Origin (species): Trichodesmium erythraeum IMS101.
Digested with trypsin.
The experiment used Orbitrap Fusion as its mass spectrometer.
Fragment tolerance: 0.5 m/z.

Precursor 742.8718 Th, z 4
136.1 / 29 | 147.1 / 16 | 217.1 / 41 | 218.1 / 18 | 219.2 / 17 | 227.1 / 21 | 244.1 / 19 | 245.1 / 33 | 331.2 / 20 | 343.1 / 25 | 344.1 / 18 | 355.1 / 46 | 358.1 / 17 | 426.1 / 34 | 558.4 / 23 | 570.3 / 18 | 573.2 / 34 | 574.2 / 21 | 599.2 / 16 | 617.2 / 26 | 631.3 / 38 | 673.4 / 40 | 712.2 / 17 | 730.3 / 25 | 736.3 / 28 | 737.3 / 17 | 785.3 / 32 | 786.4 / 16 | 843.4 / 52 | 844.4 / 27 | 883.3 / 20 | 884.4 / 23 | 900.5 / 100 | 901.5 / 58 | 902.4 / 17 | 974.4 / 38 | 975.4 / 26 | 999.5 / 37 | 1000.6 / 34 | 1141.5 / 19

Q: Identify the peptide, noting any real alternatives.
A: MILSGELDDLPEQAFYM[Oxidation]VGGIDQVIAK (confidence 99%)

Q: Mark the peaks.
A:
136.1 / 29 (imm(Y)) | 147.1 / 16 (y1) | 217.1 / 41 (a2) | 218.1 / 18 (y2) | 219.2 / 17 (unassigned) | 227.1 / 21 (b2-H2O) | 244.1 / 19 (unassigned) | 245.1 / 33 (b2) | 331.2 / 20 (y3) | 343.1 / 25 (unassigned) | 344.1 / 18 (unassigned) | 355.1 / 46 (unassigned) | 358.1 / 17 (b3) | 426.1 / 34 (unassigned) | 558.4 / 23 (y5) | 570.3 / 18 (unassigned) | 573.2 / 34 (unassigned) | 574.2 / 21 (unassigned) | 599.2 / 16 (unassigned) | 617.2 / 26 (unassigned) | 631.3 / 38 (b6) | 673.4 / 40 (y6) | 712.2 / 17 (b13-H2O^2+) | 730.3 / 25 (unassigned) | 736.3 / 28 (unassigned) | 737.3 / 17 (unassigned) | 785.3 / 32 (unassigned) | 786.4 / 16 (y7) | 843.4 / 52 (y8) | 844.4 / 27 (y8 isotope) | 883.3 / 20 (y9-NH3) | 884.4 / 23 (y16-NH3^2+ or y16-H2O^2+) | 900.5 / 100 (y9) | 901.5 / 58 (y9 isotope) | 902.4 / 17 (unassigned) | 974.4 / 38 (b9) | 975.4 / 26 (b9 isotope) | 999.5 / 37 (y10) | 1000.6 / 34 (unassigned) | 1141.5 / 19 (unassigned)

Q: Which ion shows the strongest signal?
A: Assignment for m/z 900.5: y9, i.e. the last 9 residues (GGIDQVIAK), charge 1+.

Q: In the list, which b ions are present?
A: b2, b3, b6 and b9.

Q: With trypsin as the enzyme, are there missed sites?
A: It has none.